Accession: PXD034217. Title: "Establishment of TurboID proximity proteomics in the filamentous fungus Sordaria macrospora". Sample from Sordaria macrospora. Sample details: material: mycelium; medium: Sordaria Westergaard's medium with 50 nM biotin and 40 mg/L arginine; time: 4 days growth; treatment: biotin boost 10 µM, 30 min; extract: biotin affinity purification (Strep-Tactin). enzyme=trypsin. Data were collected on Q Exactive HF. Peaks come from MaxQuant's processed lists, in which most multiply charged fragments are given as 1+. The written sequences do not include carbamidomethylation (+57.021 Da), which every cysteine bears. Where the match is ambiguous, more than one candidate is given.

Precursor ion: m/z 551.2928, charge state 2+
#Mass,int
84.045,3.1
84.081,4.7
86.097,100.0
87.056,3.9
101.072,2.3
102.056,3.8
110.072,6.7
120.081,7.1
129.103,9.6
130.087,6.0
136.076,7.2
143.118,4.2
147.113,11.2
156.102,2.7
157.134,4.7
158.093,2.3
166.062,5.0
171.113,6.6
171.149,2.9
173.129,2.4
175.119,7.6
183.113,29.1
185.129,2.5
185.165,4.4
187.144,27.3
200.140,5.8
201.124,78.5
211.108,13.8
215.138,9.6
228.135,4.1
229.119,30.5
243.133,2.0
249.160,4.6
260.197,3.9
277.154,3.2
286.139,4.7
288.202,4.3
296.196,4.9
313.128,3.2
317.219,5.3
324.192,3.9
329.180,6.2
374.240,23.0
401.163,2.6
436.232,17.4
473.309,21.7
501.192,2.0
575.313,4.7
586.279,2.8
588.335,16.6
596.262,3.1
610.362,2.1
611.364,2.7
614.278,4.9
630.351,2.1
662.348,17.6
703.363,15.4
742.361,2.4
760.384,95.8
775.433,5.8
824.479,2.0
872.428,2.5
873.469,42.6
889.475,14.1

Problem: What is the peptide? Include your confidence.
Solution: EVIGDDVGGLK [very strong]

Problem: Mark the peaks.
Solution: L/I immonium = 86.097, y8 = 760.384, a2 = 201.124, y9 = 873.469, b2 = 229.119, y4 = 374.240, y5 = 473.309, y6 = 588.335, y7 = 703.363, b2-H2O = 211.108, y1 = 147.113, y1-H2O = 129.103, internal IG = 171.113, y1-NH3 = 130.087, y3 = 317.219, K-NH3 immonium = 84.081, internal IGD = 286.139, internal IG-CO = 143.118, internal GGL = 228.135, y2 = 260.197, b3-H2O = 324.192, a1 = 102.056, E-H2O immonium = 84.045